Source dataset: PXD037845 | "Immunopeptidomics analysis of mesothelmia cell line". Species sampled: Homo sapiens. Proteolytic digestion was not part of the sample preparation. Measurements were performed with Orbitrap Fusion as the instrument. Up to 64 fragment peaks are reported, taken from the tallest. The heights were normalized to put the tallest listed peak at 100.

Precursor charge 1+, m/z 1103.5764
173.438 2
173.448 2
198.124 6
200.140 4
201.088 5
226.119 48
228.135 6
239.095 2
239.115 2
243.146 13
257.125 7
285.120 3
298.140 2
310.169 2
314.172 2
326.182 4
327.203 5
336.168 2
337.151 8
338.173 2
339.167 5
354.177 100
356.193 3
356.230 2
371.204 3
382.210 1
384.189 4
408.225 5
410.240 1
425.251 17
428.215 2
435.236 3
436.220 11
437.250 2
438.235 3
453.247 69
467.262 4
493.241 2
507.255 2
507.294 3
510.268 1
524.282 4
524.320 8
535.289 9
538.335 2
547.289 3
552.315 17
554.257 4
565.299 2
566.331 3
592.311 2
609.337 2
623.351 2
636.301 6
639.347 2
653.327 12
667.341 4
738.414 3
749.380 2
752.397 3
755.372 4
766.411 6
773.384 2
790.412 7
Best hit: AEIPQQVVGY
Chance of being right: 90%
Mods: none
Molecular formula: C50H78N12O16
Monoisotopic mass: 1102.5659 Da
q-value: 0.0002
Source protein: Copine-3 (CPNE3, O75131)
Taxon: Homo sapiens
Measured neutral mass: 1102.569 Da
Residues whose order the peaks leave open: A1-E2, P4-Q5, V8-Y10
What each peak is:
b2: 201.088
b3: 314.172
y3: 338.173
y5: 565.299
a6: 639.347
b6: 667.341
a7: 738.414
b7-NH3: 749.380
b7: 766.411
y7-NH3: 773.384
y7: 790.412